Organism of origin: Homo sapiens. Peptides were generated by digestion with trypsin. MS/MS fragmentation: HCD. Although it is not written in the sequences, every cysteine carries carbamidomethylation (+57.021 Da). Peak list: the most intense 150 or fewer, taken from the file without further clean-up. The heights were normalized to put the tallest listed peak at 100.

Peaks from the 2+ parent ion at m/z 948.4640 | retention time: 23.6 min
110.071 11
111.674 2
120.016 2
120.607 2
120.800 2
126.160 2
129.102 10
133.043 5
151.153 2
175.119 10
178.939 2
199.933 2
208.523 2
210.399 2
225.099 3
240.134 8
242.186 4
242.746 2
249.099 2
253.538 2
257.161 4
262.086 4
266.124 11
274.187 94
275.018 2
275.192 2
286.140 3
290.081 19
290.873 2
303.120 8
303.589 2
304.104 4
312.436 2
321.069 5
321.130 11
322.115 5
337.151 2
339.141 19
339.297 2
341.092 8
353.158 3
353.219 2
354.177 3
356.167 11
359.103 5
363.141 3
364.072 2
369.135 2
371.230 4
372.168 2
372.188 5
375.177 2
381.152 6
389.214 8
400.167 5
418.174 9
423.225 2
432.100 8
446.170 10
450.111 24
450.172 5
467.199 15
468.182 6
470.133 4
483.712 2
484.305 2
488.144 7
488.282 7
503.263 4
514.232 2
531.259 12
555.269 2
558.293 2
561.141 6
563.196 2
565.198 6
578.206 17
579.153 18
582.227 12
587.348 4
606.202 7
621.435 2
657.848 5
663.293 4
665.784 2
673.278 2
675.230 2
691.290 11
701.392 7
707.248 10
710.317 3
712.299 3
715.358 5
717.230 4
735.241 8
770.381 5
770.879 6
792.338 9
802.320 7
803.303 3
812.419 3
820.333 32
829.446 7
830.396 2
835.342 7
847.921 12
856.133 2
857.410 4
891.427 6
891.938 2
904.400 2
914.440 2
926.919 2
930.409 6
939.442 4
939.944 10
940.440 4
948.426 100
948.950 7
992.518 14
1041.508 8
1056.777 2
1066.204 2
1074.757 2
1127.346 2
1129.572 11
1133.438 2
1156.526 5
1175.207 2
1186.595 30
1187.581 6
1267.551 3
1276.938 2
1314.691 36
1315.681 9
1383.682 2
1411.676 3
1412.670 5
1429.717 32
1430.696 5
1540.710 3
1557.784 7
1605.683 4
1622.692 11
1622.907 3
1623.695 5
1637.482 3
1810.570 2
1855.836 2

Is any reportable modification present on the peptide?
Yes, list deamidation on N5.

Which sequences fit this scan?
NSHQN(+0.98)KGHYQNVVDVR (confidence 99%)

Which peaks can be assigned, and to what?
175.12 → y1
274.19 → y2
389.21 → y3
488.28 → y4
587.35 → y5
701.39 → y6
829.45 → y7
992.52 → y8
1129.57 → y9
1186.60 → y10
1314.69 → y11
657.85 → y11++
1429.72 → y12
715.36 → y12++
1557.78 → y13
847.92 → y14++
339.14 → b3
467.20 → b4
582.23 → b5
710.32 → b6
904.40 → b8
257.16 → y2-NH3
372.19 → y3-NH3
812.42 → y7-NH3
770.38 → y13-H2O++
770.88 → y13-NH3++
321.13 → b3-H2O
322.12 → b3-NH3
450.17 → b4-NH3
565.20 → b5-NH3
939.94 → parent-NH3++
225.10 → int. SH
266.12 → int. HQ
353.16 → int. SHQ
381.15 → int. HQN(+0.98)
468.18 → int. SHQN(+0.98)
110.07 → Imm-H
275.19 → y2 iso1
940.44 → parent-NH3++ iso1

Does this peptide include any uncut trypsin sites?
Missed cleavage count: 1; located after K6.

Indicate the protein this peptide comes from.
Semenogelin-2 (SEMG2, Q02383), residues 212 to 227.